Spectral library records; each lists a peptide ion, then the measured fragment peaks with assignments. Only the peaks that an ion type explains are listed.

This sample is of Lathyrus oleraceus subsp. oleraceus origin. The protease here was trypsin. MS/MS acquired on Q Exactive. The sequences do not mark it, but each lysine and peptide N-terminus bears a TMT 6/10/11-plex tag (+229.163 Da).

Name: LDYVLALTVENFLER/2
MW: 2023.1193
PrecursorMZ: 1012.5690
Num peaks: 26
120.081 17 Imm-F
136.076 6 Imm-Y
158.092 6 y1-17
175.119 31 y1
230.170 64 intact tag
315.259 20 a1
343.254 22 b1
458.281 100 b2
593.349 16 a3
621.345 52 b3
678.356 17 y5
692.417 13 a4
720.413 45 b4
833.497 35 b5
904.533 30 b6
1007.512 8 y8
1017.622 9 b7
1100.659 15 b8-18
1118.670 7 b8
1120.597 8 y9
1191.638 12 y10
1304.721 21 y11
1403.788 7 y12
1566.859 16 y13
1681.880 7 y14
2024.130 9 precursor
Confidence: very strong

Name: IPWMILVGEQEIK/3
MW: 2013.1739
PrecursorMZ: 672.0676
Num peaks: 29
159.076 3 int. GE-28
187.071 7 int. GE
230.170 36 intact tag
240.098 7 int. EQ-18
256.144 3 int. PW-28
258.108 7 int. EQ
284.139 11 int. PW
315.130 5 int. GEQ
315.259 17 a1
343.254 48 b1
364.729 3 y4-18^2
376.275 55 y1
415.180 12 int. PWM
489.360 35 y2
528.263 5 int. PWMI
598.390 6 a3
600.391 3 y3-18
618.402 20 y3
626.386 36 b3
729.433 21 y4-17
746.461 7 y4
757.427 100 b4
842.516 6 a5
870.511 49 b5
875.504 3 y5
915.502 3 y6-17
932.525 17 y6
983.595 12 b6
1031.593 5 y7
Confidence: very strong

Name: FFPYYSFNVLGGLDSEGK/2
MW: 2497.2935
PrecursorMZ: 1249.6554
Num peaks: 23
120.081 6 Imm-F
136.076 7 Imm-Y
230.170 100 intact tag
233.128 8 int. PY-28
261.123 11 int. PY
349.243 39 a1
376.276 9 y1
377.239 89 b1
424.186 7 int. PYY
433.297 25 y2
496.312 24 a2
524.307 47 b2
562.339 5 y3
649.373 22 y4
756.427 9 a4
764.399 7 y5
784.420 13 b4
919.491 9 a5
934.504 5 y7
947.485 5 b5
991.529 12 y8
1034.524 9 b6
1104.611 12 y9
Confidence: very strong

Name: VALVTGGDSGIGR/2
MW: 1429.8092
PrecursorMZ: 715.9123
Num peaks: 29
112.087 6 Imm-R-17
158.092 12 y1-17
175.119 23 y1
215.114 12 y2-17
230.170 100 intact tag
232.140 6 y2
301.244 44 a1
329.238 52 b1
331.125 9 int. TGGD
372.281 8 a2
400.276 58 b2
402.246 9 y4
471.267 5 y5-18
485.365 8 a3
489.278 100 y5
513.360 49 b3
612.428 34 b4
695.465 5 b5-18
713.477 8 b5
718.349 11 y8
819.395 15 y9
827.518 5 b7
918.462 19 y10
942.549 15 b8
1031.550 16 y11
1068.590 5 b10-18
1086.595 12 b10
1102.585 38 y12
1430.817 48 precursor
Confidence: very strong